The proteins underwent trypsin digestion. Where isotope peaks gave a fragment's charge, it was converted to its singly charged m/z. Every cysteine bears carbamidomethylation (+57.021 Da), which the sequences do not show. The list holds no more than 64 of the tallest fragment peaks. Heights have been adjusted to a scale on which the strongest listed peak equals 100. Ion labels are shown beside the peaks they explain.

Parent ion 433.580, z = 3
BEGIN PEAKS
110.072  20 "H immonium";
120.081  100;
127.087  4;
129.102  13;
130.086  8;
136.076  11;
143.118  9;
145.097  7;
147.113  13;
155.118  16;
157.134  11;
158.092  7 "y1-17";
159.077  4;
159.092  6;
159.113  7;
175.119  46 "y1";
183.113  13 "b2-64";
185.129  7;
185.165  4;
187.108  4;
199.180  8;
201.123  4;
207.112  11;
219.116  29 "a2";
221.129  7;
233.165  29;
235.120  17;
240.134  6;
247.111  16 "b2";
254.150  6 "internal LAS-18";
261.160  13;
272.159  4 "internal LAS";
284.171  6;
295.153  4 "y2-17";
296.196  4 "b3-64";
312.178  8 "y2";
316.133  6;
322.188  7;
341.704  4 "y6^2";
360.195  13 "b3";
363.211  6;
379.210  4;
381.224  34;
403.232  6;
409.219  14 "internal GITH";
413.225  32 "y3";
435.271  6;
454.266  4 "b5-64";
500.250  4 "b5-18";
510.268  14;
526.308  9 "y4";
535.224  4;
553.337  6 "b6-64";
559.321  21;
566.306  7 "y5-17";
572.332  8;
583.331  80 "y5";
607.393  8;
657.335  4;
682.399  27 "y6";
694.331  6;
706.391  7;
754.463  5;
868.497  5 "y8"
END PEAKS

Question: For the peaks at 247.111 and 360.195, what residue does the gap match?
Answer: The distance between the peaks is 113.084, which fits the residue mass of leucine or isoleucine (L/I), 113.084.

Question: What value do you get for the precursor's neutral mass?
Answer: 1297.718 Da, which is the difference m/z − 1.00728 multiplied by 3.

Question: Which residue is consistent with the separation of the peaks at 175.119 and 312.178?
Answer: The spacing comes out at 137.059. That corresponds to histidine (H), residue mass 137.059.

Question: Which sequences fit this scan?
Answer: M(ox)VLASVVGITHR
Posterior probability: 0.99

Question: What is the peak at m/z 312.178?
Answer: Ion: y2. m/z: 312.178. Corresponds to the last 2 residues (HR), charge 1+.

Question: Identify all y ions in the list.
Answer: y1, y2, y3, y4, y5, y6 and y8.

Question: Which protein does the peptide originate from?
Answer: Transcription elongation factor SPT6 (LOC126911992, A0A9R0F0C7, Spodoptera frugiperda), residues 1163 to 1174 (shared; other genes: 1).

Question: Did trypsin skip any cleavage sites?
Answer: None.